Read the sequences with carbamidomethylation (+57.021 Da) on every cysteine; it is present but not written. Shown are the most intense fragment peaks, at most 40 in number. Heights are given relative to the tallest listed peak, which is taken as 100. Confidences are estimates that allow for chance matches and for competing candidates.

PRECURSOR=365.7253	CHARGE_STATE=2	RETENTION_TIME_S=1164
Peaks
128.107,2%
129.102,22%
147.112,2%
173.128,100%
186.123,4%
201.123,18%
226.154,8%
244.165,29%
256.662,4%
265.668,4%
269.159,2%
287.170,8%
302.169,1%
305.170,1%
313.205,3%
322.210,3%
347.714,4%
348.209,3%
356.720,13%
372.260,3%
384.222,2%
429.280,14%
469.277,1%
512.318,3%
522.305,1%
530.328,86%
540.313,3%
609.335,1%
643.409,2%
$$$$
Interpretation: SLTGKPK
Match confidence: 99%
Formula: C32H59N9O10 | Mass error: -3.3 ppm | Source protein: Caspase-3 (CASP3, P42574) | Organism: Homo sapiens
Fragment annotation: 129.102: y1-H2O, 147.112: y1, 173.128: a2, 186.123: int GK, 201.123: b2, 226.154: y2-H2O, 244.165: y2, 256.662: y5-H2O^2, 265.668: y5^2, 269.159: int TGK-H2O, 287.170: int TGK, 302.169: b3, 313.205: y6-H2O^2, 322.210: y6^2, 356.720: prec-H2O^2, 372.260: y3, 384.222: int TGKP, 429.280: y4, 469.277: b5-H2O, 512.318: y5-H2O, 530.328: y5, 643.409: y6

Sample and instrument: Sample organism: Homo sapiens. Protein digestion was performed with trypsin. Ions fragmented via HCD.